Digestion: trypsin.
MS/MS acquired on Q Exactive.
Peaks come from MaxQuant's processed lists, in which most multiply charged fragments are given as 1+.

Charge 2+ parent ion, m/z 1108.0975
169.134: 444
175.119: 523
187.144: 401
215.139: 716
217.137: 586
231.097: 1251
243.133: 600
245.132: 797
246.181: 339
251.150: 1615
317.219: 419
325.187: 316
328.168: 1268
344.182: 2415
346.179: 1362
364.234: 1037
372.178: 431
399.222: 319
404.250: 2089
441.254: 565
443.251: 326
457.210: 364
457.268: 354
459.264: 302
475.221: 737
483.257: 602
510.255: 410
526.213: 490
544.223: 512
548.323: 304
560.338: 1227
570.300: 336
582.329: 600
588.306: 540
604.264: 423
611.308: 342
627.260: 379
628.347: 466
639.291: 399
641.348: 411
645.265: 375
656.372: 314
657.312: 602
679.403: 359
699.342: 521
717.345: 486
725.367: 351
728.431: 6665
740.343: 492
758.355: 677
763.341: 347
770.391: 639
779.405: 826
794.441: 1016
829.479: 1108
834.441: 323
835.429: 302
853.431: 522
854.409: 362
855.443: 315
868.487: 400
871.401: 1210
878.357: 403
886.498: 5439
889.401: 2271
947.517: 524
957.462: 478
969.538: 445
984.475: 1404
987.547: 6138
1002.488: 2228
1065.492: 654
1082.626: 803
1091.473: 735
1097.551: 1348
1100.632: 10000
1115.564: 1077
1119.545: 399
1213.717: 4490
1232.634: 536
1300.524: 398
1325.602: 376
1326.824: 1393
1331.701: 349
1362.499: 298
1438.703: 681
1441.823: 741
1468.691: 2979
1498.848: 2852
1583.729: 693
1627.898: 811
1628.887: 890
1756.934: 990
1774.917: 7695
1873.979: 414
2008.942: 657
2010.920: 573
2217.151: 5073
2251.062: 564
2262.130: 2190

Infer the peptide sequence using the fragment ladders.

The neutral mass calculated from the precursor m/z 1108.0975 and charge 2+ is 2214.180 Da.

y ladder as read from the C-terminus, with water plus a proton (19.018) as the base:
y2 246.181: +227.163 = tentatively K + V, order unknown
y3 317.219: +71.038 = A
y4 404.250: +87.031 = S
y? 560.338: +156.088 = tentatively R, or G + V, order unknown
y? 728.431: +168.093 = tentatively A + P, order unknown
y? 829.479: +101.048 = T
y? 886.498: +57.019 = G
y? 987.547: +101.049 = T
y? 1100.632: +113.085 = L/I
y? 1213.717: +113.085 = L/I
y? 1441.823: +228.106 = tentatively D + L/I, or E + V, or M + P, order unknown
y? 1498.848: +57.025 = G
y? 1627.898: +129.050 = E
y? 1756.934: +129.036 = E
Gap between the last y ion and the whole peptide (MH+): 458.25 = an unassigned stretch

The b ions, taken from the N-terminus, build up from a proton (1.007):
b2 245.132: +244.125 = tentatively F + P, or L/I + M, order unknown
b3 346.179: +101.047 = T
b4 459.264: +113.085 = L/I
b5 588.306: +129.042 = E
b6 717.345: +129.039 = E
b8 889.401: +172.056 = tentatively D + G, order unknown
b9 1002.488: +113.087 = L/I
b10 1115.564: +113.076 = L/I

The complement of y 1441.823 lies 115.03 from b 889.401: D

These singly charged ions give only part of the sequence: <244.125>TLEEGDLLLTGT<168.093><156.088>SA<227.163>. Each L may be isoleucine.

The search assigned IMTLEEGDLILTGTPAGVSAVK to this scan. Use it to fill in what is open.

Gap 244.125 -> IM (244.125)
Gap 168.093 -> PA (168.090)
Gap 156.088 -> GV (156.090)
Gap 227.163 -> VK (227.163)
Total: 2214.182 Da calculated, 2214.180 Da from the precursor.

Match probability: 0.99
Peak annotations: {"1100.63": "y12", "728.43": "y8", "987.55": "y11", "886.50": "y10", "1213.72": "y13", "1498.85": "y16", "344.18": "int(TLE)", "889.40": "b8", "1002.49": "b9", "404.25": "y4", "984.48": "b9-18", "346.18": "b3", "1097.55": "b10-18", "328.17": "b3-18", "560.34": "y6", "829.48": "y9", "1115.56": "b10", "1756.93": "y18", "1627.90": "y17", "1082.63": "y12-18", "245.13": "b2", "1441.82": "y15", "475.22": "int(MTLE)", "215.14": "int(TL)", "483.26": "int(PAGVSA)", "243.13": "int(LE)", "217.14": "a2", "441.25": "b4-18", "588.31": "b5", "699.34": "b6-18", "717.35": "b6", "969.54": "y11-18", "372.18": "int(LEE)", "317.22": "y3", "187.14": "int(TL-28)", "868.49": "y10-18", "246.18": "y2", "570.30": "b5-18", "399.22": "int(GDLI)", "325.19": "int(PAGV)", "459.26": "b4"}